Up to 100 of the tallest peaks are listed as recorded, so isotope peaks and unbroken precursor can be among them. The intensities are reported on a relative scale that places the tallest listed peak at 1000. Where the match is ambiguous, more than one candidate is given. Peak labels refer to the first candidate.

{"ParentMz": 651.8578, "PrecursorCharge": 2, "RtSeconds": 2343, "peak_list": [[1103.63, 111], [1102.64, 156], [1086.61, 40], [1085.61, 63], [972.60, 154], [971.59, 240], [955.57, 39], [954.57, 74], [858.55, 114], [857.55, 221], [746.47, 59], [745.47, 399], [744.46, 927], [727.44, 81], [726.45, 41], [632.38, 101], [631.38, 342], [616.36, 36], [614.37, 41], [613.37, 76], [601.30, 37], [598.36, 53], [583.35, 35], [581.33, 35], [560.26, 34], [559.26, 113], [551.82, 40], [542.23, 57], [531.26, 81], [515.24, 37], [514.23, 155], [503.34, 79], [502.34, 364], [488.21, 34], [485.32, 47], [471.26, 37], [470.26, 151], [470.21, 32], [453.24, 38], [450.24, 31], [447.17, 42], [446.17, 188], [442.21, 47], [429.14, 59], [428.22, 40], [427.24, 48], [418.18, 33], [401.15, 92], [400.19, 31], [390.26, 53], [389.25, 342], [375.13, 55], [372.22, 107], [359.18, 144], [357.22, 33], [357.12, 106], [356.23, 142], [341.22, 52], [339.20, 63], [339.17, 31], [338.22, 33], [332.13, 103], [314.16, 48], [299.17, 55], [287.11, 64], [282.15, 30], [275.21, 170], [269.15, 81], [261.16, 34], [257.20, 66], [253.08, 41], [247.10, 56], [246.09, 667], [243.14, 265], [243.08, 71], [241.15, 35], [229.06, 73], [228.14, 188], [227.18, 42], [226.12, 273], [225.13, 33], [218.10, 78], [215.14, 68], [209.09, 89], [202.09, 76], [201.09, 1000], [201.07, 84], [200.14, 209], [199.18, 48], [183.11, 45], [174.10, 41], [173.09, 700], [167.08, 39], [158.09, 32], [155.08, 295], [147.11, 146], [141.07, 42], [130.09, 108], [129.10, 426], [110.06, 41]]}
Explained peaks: 147.11 y1 +K, 275.21 y2 +K, 389.25 y3 +N, 502.34 y4 +I, 631.38 y5 +E, 744.46 y6 +L, 857.55 y7 +I, 971.59 y8 +N, 1102.64 y9 +M, 551.82 y9++, 201.09 b2 +AE, 332.13 b3 +M, 446.17 b4 +N, 559.26 b5 +I, 129.10 y1-H2O, 130.09 y1-NH3, 257.20 y2-H2O, 372.22 y3-NH3, 613.37 y5-H2O, 726.45 y6-H2O, 727.44 y6-NH3, 954.57 y8-NH3, 1085.61 y9-NH3, 429.14 b4-NH3, 542.23 b5-NH3, 173.09 a2, 418.18 a4, 531.26 a5, 199.18 internal-IL-CO, 200.14 internal-NI-CO, 218.10 internal-MN-CO, 227.18 internal-IL, 228.14 internal-NI, 243.14 internal-NK, 246.09 internal-MN, 341.22 internal-NIL, 357.12 internal-EMN-H2O, 359.18 internal-MNI, 375.13 internal-EMN, 470.26 internal-NILE, 174.10 a2 13C, 202.09 b2 13C, 247.10 internal-MN 13C, 390.26 y3 13C, 447.17 b4 13C, 471.26 internal-NILE 13C, 503.34 y4 13C, 560.26 b5 13C, 614.37 y5-H2O 13C, 632.38 y5 13C, 745.47 y6 13C, 746.47 y6 13C2, 858.55 y7 13C, 955.57 y8-NH3 13C, 972.60 y8 13C, 1086.61 y9-NH3 13C, 1103.63 y9 13C
Match: AEMNILEINKK - 99%
Modifications: none; Chemical formula: C56H99N15O18S; Monoisotopic mass: 1301.7013 Da; Protein match: NBPF family member NBPF3 (NBPF3, Q9H094); Position in protein: 69-79; Taxon: Homo sapiens; Neutral mass: 1301.701 Da

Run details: Organism(s): Homo sapiens. The sample was digested using trypsin. Precursors were fragmented using HCD.